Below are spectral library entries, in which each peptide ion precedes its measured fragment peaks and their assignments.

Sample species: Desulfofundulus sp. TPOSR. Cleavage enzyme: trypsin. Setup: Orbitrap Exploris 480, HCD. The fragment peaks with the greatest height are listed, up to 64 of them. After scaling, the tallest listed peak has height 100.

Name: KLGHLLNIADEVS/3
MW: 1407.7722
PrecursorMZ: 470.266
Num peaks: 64
102.055 47 immonium E
106.050 100 y1
110.071 7 immonium H
120.081 32
129.103 42
143.118 6
175.118 15
183.113 6
187.071 5 int(AD)
191.118 10
200.139 13 int(LN-CO)
205.118 6 y2
228.136 7 int(LN)
245.079 21 int(DE)
249.123 5
253.646 8
298.138 6
302.172 13
316.115 5 int(ADE)
379.208 5
380.229 10 b7-NH3^2
388.744 36 b7^2
412.731 25
414.196 7 int(NIAD)
421.253 6
422.772 7
431.289 25
431.784 12
436.267 10 b4
445.286 35 b8^2
461.236 8
461.735 9
480.805 27 b9^2
482.261 11
506.279 15
516.312 7
524.306 6
529.805 16 b10-NH3^2
537.818 7
538.319 81 b10^2
548.305 15
549.344 10 b5
567.335 6
588.835 7
591.829 5
595.348 23
601.854 5
602.839 16 b11^2
603.338 44
604.333 11
644.402 6
648.375 8
662.430 15 b6
668.339 8
759.449 8 b7-NH3
776.484 34 b7
777.469 13
814.504 5
889.569 16 b8
960.584 16 b9
1074.618 12
1075.630 41 b10
1076.614 15
1204.652 15 b11
Confidence: very strong

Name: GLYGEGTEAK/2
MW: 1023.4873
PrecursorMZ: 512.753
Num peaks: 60
102.055 3 immonium E
102.079 2
110.072 5
129.103 12 y1-H2O
130.087 4 y1-NH3
130.249 2
130.817 2
136.063 2
136.076 100 immonium Y
141.068 2 int(GT-H2O)
143.118 66 a2
147.114 5 y1
158.645 2
159.077 2 int(GT)
171.113 17 b2
171.150 2
175.120 3
187.073 3 int(GE)
193.098 3 int(YG-CO)
218.151 9 y2
221.093 8 int(YG)
231.099 2 int(TE)
244.094 2 int(GEG)
249.161 2
266.124 2
270.111 3
277.159 2
289.156 4
314.146 2
329.185 4 y3-H2O
334.180 3 b3
347.195 4 y3
359.154 3
368.194 2
394.183 2
396.192 2
413.217 3
419.187 3 y8-NH3^2
427.701 7 y8^2
448.240 3 y4
456.175 2
467.261 2
487.252 2 y5-H2O
495.235 2
496.291 2
503.754 5
505.262 25 y5
527.210 2
564.764 5
586.810 2
616.297 3 y6-H2O
619.233 2
634.306 21 y6
673.320 6 y7-H2O
691.328 84 y7
772.843 2
836.383 5 y8-H2O
854.392 63 y8
854.603 3
902.432 3
Confidence: very strong

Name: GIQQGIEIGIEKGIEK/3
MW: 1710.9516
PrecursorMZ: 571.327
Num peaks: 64
101.071 27 immonium Q
102.056 3 immonium E
129.066 4
129.103 7 y1-H2O
130.087 4 y1-NH3
143.118 100 a2
146.093 5
147.113 8 y1
171.113 27 b2
186.088 3 int(QG)
212.104 2
215.140 4 int(IE-CO)
239.115 5
240.100 9
243.134 4 int(IE)
254.151 3
257.126 9 int(QQ)
258.149 5 y2-H2O
276.156 6 y2
282.148 3 b3-NH3
297.120 6
299.172 12 b3
300.156 9 int(GIE)
365.181 6
382.210 11
409.224 3 b4-H2O
410.204 11 b4-NH3
411.194 4
427.233 3 b4
437.257 12 y8^2
446.264 9 y4
493.799 13 y9^2
502.947 3
503.280 3
508.621 23
514.960 3
538.266 4
539.247 6
549.316 10 y10-H2O^2
558.321 18 y10^2
574.360 8 y5
598.357 3
614.864 4 y11^2
643.375 28 y12^2
652.344 3
698.396 11 y13-H2O^2
698.894 26 y13-NH3^2
703.400 14 y6
707.405 9 y13^2
708.394 6
709.367 3
727.400 5
753.923 6
754.411 7
762.430 15 y14-H2O^2
762.925 39 y14-NH3^2
771.434 8 y14^2
816.484 6 y7
840.484 3
873.508 42 y8
986.591 14 y9
1097.626 3 y10-H2O
1115.635 15 y10
1285.732 6 y12
Confidence: very strong

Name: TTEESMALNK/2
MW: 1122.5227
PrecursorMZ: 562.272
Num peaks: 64
102.055 13 immonium E
110.072 10
112.076 5
120.081 5
129.103 80 y1-H2O
130.087 46 y1-NH3
136.077 5
147.078 7
147.113 13 y1
157.098 24
159.077 10
173.094 4
175.108 65 a2
176.113 4 a2 iso1
185.093 41 b2-H2O
200.141 8
201.089 13
203.104 58 b2
213.088 7 int(TE-H2O)
226.120 10
231.098 16 int(TE)
240.137 4
241.083 5 int(EE-H2O)
244.130 6 y2-NH3
259.094 5 int(EE)
261.158 34 y2
290.118 7 int(SMA)
314.135 16 b3-H2O
314.171 12
349.683 17
374.243 19 y3
383.156 7
401.152 5
406.227 10
432.259 6
445.278 27 y4
459.158 5
462.769 17
463.197 6
499.266 9
513.263 56
526.790 12
530.199 9
531.256 17
534.276 15
544.286 5
548.208 8
548.796 16
553.281 6
553.793 9
576.317 19 y5
663.352 51 y6
695.422 6
698.362 43
774.383 7 y7-H2O
792.397 64 y7
795.440 18
811.451 14
847.400 6
903.435 17 y8-H2O
904.419 11 y8-NH3
921.439 100 y8
924.489 41
1022.473 11 y9
Confidence: very strong